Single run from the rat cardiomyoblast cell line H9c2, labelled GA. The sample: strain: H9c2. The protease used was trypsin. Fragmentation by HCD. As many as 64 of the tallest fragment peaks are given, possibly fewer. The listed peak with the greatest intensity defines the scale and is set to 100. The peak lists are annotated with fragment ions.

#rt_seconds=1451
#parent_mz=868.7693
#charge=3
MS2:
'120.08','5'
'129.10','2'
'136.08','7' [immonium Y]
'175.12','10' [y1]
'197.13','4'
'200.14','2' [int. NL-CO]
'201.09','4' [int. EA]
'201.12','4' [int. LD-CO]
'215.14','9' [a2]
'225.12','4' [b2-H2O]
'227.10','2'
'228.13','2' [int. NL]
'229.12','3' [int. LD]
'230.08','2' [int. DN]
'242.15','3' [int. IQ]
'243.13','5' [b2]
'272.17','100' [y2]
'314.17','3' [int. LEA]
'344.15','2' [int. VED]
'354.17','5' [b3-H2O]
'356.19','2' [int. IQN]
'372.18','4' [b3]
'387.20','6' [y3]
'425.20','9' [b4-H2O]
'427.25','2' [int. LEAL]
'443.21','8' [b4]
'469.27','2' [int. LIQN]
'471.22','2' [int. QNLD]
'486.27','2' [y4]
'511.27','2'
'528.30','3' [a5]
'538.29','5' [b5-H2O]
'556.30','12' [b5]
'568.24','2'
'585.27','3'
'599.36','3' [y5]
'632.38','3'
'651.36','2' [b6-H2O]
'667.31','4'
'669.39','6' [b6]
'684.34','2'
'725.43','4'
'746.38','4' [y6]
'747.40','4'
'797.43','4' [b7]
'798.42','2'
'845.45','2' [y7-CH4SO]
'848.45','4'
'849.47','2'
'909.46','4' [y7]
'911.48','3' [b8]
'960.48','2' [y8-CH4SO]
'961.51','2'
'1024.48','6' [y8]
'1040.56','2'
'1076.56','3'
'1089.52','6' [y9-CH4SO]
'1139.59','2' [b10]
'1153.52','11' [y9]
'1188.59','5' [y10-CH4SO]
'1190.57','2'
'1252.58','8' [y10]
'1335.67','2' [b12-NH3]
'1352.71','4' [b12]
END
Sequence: ELEALIQNLDNVVEDYM[+15.9949]LVDPR (near certain)
Modifications: oxidation on M17 | Molecular formula: C113H182N28O40S | Explained intensity: 85% | Cleavages seen: 18 of 21 | Neutral mass: 2603.286 Da | Order taken from the database: E1-L2, L9-D10, N11-V12